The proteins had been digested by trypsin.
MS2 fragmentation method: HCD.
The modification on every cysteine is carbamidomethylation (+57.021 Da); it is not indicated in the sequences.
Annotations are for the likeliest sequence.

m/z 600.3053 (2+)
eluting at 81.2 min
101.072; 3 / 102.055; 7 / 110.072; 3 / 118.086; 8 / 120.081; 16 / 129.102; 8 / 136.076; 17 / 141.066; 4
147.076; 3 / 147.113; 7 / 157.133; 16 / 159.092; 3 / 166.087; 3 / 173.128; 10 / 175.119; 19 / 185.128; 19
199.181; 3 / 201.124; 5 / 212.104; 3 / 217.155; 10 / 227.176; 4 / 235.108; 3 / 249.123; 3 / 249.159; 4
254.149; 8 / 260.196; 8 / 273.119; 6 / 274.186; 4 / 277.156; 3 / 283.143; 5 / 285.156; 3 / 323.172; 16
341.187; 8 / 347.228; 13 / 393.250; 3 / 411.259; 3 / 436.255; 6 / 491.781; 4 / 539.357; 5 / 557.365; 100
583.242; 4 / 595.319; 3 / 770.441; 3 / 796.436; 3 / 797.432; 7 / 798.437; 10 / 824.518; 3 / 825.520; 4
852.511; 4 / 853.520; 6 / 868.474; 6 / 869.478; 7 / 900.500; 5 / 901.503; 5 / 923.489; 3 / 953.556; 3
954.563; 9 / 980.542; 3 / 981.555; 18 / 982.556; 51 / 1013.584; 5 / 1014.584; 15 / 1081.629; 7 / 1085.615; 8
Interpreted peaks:
102.055,E immonium
120.081,F immonium
136.076,Y immonium
175.119,y1
249.123,a2
595.319,y5
923.489,y8
Sequence: FENTLYSLGR
Estimated probability: 0.90
Modified residues: none; Explained intensity: 12%; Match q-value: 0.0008; Observed mass: 1198.596 Da; Residues the ladder does not order: F1-E2, N3-L5, Y6-G9